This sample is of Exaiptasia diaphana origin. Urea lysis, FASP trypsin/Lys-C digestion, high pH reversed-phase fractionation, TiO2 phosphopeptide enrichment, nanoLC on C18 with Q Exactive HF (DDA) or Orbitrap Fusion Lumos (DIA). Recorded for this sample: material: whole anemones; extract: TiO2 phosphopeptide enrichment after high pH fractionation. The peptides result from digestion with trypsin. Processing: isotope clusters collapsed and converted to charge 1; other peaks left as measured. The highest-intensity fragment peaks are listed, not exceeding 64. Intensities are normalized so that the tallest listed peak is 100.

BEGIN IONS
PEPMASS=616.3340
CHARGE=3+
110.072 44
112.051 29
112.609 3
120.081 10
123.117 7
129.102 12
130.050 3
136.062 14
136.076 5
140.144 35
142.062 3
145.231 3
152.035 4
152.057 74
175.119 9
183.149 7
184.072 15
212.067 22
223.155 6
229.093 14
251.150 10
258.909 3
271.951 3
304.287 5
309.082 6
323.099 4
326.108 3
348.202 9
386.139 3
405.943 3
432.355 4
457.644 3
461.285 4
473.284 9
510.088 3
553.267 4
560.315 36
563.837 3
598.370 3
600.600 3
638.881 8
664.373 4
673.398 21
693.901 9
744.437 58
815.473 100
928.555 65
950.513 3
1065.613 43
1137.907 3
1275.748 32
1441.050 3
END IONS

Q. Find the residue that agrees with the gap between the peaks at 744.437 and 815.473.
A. Subtraction gives 71.036, which matches the residue mass of alanine (A) (71.037).

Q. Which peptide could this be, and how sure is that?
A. NNNTQPLHLAAISGQIR
Certainty: almost certain, 99%

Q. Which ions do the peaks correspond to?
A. 175.119 [y1], 473.284 [y4], 560.315 [y5], 673.398 [y6], 744.437 [y7], 815.473 [y8], 928.555 [y9], 1065.613 [y10], 1275.748 [y12], 229.093 [b2], 693.901 [y13-NH3 2+], 212.067 [b2-NH3], 326.108 [b3-NH3], 223.155 [internal-LH-CO], 251.150 [internal-LH], 348.202 [internal-PLH], 461.285 [internal-PLHL], 110.072 [Imm-H]

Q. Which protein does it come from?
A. Ion transport domain-containing protein (A0A913XFR6), residues 345 to 361.

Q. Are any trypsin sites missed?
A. The peptide contains none.

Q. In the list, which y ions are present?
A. y1, y4, y5, y6, y7, y8, y9, y10 and y12.